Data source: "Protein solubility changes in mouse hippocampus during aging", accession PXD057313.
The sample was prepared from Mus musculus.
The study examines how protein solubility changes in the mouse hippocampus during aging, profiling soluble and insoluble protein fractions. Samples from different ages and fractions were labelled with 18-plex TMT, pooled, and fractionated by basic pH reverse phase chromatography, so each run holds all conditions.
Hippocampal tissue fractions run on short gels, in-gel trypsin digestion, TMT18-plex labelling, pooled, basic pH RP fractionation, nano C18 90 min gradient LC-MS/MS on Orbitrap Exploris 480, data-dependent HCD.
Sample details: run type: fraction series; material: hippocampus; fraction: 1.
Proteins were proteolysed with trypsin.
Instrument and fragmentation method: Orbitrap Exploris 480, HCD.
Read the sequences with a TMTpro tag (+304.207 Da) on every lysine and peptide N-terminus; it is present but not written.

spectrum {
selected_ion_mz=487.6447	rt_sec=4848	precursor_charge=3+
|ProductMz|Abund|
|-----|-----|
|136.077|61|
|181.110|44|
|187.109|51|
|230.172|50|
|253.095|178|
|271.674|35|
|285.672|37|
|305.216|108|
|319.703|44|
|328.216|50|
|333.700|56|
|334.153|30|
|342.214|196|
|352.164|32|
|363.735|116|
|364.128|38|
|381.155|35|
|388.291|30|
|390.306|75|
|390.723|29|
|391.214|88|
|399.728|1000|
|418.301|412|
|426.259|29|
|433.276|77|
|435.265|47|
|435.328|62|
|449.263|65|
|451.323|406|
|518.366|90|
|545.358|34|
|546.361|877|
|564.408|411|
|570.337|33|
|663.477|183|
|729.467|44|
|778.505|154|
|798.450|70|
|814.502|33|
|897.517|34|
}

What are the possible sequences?
LQHDVLK - 0.99

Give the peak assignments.
451.323 is y_1, 564.408 is y_2, 663.477 is y_3, 778.505 is y_4, 418.301 is b_1, 546.361 is b_2, 342.214 is b_3++, 798.450 is b_4, 399.728 is b_4++, 897.517 is b_5, 449.263 is b_5++, 333.700 is b_3-NH3++, 390.723 is b_4-H2O++, 391.214 is b_4-NH3++, 390.306 is a_1, 518.366 is a_2, 253.095 is internal HD, 352.164 is internal HDV, 381.155 is internal QHD, 305.216 is intact tag

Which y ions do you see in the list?
y1, y2, y3 and y4.

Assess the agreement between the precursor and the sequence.
The calculated m/z equals 487.6409; accordingly, the error equals +7.8 ppm.

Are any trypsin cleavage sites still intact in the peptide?
None were missed.